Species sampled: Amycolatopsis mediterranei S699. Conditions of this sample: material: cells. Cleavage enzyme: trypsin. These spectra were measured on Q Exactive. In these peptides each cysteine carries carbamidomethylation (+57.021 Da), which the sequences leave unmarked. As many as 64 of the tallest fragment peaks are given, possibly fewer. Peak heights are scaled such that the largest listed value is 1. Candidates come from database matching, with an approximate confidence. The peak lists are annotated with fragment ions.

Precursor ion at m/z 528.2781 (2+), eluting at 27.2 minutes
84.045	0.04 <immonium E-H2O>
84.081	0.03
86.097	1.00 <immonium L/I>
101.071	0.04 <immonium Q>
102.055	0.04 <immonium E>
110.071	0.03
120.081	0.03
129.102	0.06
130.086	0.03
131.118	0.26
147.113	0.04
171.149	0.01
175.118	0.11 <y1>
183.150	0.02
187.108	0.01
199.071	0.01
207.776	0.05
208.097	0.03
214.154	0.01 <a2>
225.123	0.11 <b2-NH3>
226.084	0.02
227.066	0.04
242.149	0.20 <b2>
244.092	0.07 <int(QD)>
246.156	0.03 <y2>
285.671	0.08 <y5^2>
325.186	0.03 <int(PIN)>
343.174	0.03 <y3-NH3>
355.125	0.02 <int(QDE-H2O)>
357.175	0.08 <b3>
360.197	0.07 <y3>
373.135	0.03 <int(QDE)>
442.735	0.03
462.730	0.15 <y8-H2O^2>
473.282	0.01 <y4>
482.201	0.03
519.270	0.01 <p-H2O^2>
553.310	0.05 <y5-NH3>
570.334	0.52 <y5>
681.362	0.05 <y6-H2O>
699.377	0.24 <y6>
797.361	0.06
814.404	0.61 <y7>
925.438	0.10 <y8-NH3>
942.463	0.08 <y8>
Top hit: IQDEPINAR
Match confidence: near certain
Explained intensity: 83%; Bonds covered: 8 of 8; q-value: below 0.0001; Order taken from the database: none